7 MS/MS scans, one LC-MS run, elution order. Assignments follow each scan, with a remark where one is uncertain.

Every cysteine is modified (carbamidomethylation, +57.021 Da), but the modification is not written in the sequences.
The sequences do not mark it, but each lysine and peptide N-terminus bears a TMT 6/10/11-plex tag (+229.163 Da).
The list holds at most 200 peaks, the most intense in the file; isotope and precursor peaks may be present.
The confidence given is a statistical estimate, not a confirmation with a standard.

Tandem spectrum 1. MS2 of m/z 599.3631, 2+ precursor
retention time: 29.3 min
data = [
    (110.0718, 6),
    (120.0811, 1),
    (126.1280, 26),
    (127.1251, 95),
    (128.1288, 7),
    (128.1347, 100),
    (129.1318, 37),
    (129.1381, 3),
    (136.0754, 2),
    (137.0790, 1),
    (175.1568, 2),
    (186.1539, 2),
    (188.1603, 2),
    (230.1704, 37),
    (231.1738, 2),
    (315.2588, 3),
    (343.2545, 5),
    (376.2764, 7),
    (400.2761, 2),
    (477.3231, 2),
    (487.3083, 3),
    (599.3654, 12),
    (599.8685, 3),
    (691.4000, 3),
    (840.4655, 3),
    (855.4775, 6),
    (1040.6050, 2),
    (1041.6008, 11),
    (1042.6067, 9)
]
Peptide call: LGSSFTK - 80%
Measured neutral mass: 1196.712 Da
Fragment matches:
  120.0811 imm(F)
  126.1280 reporter
  127.1251 reporter
  128.1288 reporter
  128.1347 reporter
  129.1318 reporter
  129.1381 reporter
  230.1704 whole tag
  231.1738 whole tag isotope
  315.2588 a1
  343.2545 b1
  376.2764 y1
  400.2761 b2
  477.3231 y2
  487.3083 b3
  599.3654 p 2+
  599.8685 p 2+ isotope
  855.4775 y6

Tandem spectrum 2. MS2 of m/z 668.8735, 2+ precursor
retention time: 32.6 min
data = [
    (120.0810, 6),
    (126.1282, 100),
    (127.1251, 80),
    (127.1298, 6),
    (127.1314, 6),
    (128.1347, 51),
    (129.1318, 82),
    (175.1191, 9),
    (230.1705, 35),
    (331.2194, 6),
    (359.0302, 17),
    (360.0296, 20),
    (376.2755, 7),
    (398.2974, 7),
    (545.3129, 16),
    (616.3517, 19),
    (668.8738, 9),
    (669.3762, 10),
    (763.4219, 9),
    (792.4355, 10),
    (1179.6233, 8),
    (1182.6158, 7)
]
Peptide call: TVDAFIQTGR - 90%
Elemental formula: C56[13C]4H98N15[15N]O18
Monoisotopic mass: 1335.7350 Da
Matched intensity: 87%
Cleavages seen: 5 of 9
Protein match: 2-amino-3-ketobutyrate coenzyme A ligase, mitochondrial (gcat, Q6NWC4)
Measured neutral mass: 1335.732 Da
Residues whose order the peaks leave open: V2-D3, I6-G9
Fragment matches:
  120.0810 imm(F)
  126.1282 reporter
  127.1251 reporter
  127.1298 reporter
  127.1314 reporter
  128.1347 reporter
  129.1318 reporter
  175.1191 y1
  230.1705 whole tag
  331.2194 b1
  545.3129 b3
  616.3517 b4
  668.8738 p 2+
  669.3762 p 2+ isotope
  763.4219 b5
  792.4355 y7

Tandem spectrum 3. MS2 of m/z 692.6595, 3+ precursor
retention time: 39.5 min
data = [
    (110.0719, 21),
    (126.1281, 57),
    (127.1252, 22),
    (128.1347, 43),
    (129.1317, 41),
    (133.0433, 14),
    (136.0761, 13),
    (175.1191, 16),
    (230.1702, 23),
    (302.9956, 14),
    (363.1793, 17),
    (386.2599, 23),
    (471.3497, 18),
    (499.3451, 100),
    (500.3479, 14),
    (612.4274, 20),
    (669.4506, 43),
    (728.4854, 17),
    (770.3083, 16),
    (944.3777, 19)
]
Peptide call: not identified
Measured neutral mass: 2074.957 Da
Some peaks fit a peptide that may have been co-isolated: VGLIGSCTNSSYEDMGR, 3+, precursor 692.33. Ions: y1 175.1191, y3 363.1793, b2 386.2599, b3 499.3451, b4 612.4274, b5 669.4506, y6 770.3083, y8 944.3777

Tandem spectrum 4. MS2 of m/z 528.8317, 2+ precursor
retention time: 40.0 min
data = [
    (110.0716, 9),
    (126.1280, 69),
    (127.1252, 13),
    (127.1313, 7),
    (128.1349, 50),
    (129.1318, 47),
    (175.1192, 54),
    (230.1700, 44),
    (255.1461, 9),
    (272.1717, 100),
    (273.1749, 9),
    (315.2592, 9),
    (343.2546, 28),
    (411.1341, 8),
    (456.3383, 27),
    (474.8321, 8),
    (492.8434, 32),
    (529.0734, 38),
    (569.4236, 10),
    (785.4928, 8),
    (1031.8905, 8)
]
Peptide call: LLLTDPR - 85%
Elemental formula: C45[13C]4H86N11[15N]O13
Monoisotopic mass: 1055.6542 Da
Matched intensity: 82%
Cleavages seen: 5 of 6
Measured neutral mass: 1055.649 Da
Residues whose order the peaks leave open: T4-D5
Fragment matches:
  126.1280 reporter
  127.1252 reporter
  127.1313 reporter
  128.1349 reporter
  129.1318 reporter
  175.1192 y1
  230.1700 whole tag
  255.1461 y2-NH3
  272.1717 y2
  273.1749 y2 isotope
  315.2592 a1
  343.2546 b1
  456.3383 b2
  569.4236 b3
  785.4928 b5

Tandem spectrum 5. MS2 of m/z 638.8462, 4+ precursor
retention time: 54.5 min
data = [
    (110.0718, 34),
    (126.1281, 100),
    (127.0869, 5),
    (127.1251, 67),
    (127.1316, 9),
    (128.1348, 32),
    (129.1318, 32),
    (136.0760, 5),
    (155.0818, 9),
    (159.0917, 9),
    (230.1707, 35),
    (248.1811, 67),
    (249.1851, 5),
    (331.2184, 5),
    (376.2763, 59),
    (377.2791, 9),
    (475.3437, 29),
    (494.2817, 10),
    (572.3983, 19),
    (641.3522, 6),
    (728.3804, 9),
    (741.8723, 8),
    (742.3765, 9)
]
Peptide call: no reliable match
Measured neutral mass: 2551.356 Da

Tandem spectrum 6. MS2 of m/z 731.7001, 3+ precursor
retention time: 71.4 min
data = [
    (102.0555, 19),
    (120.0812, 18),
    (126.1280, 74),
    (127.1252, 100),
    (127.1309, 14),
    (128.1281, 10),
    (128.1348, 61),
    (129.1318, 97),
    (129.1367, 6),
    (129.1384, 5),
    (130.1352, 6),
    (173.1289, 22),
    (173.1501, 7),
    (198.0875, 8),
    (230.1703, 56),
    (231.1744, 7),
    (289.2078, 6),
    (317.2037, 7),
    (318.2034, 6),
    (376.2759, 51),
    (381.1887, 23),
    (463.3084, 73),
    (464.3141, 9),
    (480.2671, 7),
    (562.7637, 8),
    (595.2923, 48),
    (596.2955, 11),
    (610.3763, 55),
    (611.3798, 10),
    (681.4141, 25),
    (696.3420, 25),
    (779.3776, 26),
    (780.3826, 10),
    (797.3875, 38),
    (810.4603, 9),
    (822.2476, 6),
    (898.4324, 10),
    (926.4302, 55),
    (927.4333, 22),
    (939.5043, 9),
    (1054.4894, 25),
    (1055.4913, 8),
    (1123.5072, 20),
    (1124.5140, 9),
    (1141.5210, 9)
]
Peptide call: no peptide assigned
Measured neutral mass: 2192.078 Da

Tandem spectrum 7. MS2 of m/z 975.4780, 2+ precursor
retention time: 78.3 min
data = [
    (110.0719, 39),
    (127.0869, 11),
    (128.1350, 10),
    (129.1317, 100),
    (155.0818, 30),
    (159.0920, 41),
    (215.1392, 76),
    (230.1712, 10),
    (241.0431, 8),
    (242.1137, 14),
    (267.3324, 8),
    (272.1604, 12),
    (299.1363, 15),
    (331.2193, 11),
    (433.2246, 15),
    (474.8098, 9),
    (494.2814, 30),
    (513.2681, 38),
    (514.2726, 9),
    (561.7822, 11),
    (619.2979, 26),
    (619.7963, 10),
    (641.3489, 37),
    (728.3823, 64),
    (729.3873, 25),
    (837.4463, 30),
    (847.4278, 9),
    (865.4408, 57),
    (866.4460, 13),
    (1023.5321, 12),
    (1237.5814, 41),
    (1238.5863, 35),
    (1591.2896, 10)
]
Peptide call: unassigned
Measured neutral mass: 1948.941 Da

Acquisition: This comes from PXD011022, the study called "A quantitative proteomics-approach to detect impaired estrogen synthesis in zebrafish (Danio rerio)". Sample origin: Danio rerio. Tissue homogenized in urea/thiourea/CHAPS/TEAB; TCEP reduction, iodoacetamide alkylation, overnight trypsin digestion; TMT-6plex labelling and pooling; nanoLC gradient 5–95% acetonitrile, data-dependent acquisition on Q Exactive. Sample details: material: liver; time: 21 days exposure. Protease: trypsin. Acquired on Q Exactive.